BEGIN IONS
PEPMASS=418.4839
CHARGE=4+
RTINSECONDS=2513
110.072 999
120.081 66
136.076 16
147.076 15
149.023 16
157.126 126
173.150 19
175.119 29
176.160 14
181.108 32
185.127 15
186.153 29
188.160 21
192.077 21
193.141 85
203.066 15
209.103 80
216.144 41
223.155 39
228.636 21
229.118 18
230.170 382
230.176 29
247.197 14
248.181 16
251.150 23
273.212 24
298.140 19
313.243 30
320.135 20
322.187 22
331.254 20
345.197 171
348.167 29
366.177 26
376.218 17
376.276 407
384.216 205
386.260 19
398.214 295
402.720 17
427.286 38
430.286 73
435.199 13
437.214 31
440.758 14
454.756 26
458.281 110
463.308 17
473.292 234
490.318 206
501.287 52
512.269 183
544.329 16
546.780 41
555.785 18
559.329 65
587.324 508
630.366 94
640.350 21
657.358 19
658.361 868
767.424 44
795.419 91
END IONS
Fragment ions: imm. H = 110.072, int(AH-CO) = 181.108, int(DS) = 203.066, int(AH) = 209.103, int(HI-CO) = 223.155, int(ID) = 229.118, cleaved tag = 230.170, int(HI) = 251.150, int(AHI) = 322.187, b1 = 345.197, int(HID) = 366.177, y1 = 376.276, b5 2+ = 398.214, a2 = 430.286, int(AHID) = 437.214, b6 2+ = 454.756, b2 = 458.281, y2-NH3 = 473.292, y2 = 490.318, b7 2+ = 512.269, y3-NH3 = 544.329, b8-H2O 2+ = 546.780, b8 2+ = 555.785, a3 = 559.329, b3 = 587.324, a4 = 630.366, b4-H2O = 640.350, b4 = 658.361, a5 = 767.424, b5 = 795.419
Ranking:
* [TMT6plex]-DLEAHIDSANK[TMT6plex] [very strong, 99%]
Modified residues: a TMT 6/10/11-plex tag on the N-terminus and a TMT 6/10/11-plex tag on K11
Calculated monoisotopic mass: 1669.9041 Da
Matched intensity: 82%
From protein: Myosin-9 (MYH9, P35579)
Position in protein: 1621-1631
Protein's organism: Homo sapiens
Measured neutral mass: 1669.906 Da
Stretches of unproven order: none

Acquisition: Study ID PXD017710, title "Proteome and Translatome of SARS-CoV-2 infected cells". Derived from Homo sapiens. Cleaved with trypsin. Note that the data were acquired on Q Exactive HF with HCD fragmentation.